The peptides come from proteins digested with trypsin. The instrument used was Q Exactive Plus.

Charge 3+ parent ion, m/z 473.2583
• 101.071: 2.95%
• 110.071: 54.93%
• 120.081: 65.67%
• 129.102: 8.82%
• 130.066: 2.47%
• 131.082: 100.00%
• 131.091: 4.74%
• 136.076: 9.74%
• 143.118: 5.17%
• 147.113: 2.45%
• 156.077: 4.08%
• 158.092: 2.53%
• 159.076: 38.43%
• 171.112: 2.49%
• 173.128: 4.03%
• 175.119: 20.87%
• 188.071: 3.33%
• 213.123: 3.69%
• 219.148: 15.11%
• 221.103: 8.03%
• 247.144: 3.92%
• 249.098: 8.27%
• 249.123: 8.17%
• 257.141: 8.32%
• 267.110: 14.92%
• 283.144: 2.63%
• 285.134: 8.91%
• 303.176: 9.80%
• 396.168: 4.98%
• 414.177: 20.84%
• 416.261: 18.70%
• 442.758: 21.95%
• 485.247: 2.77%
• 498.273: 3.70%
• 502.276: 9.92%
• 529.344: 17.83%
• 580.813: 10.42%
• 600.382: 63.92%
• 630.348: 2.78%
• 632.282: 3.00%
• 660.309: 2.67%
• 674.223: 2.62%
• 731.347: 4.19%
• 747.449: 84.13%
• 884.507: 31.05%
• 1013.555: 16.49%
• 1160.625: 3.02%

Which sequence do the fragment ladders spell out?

Precursor m/z 473.2583 at 3+ works out to 1416.753 Da neutral mass.

With water plus a proton (19.018) as the starting point, the y ladder from the C-terminus reads:
y1 175.119: +156.101 = R
y2 303.176: +128.057 = Q
y3 416.261: +113.085 = L/I
y4 529.344: +113.083 = L/I
y5 600.382: +71.038 = A
y6 747.449: +147.067 = F
y7 884.507: +137.058 = H
y8 1013.555: +129.048 = E
y9 1160.625: +147.070 = F
Last y ion to whole peptide (MH+): 257.14 = tentatively A + W, or E + K, or R + T, order unknown

Reading, N- to C-terminus: <257.14>FEHFALLQR (unresolved stretches are given as masses). L = Leu or Ile.

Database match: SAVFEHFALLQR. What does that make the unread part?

Gap 257.14 -> SAV (257.138)
Calculated mass 1416.751 Da; observed 1416.753 Da.

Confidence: 0.99
Peak assignments: 175.12 y1, 303.18 y2, 416.26 y3, 529.34 y4, 600.38 y5, 747.45 y6, 884.51 y7, 442.76 y7²⁺, 1013.56 y8, 1160.63 y9, 580.81 y9²⁺, 630.35 y10²⁺, 159.08 b2, 158.09 y1-NH3, 498.27 y8-H2O²⁺, 131.08 a2, 143.12 int AV-CO, 171.11 int AV, 219.15 int VF-CO, 247.14 int VF, 249.10 int EH-H2O, 257.14 int HF-CO, 267.11 int EH, 285.13 int HF, 396.17 int FEH-H2O, 414.18 int FEH, 101.07 immonium Q, 110.07 immonium H, 120.08 immonium F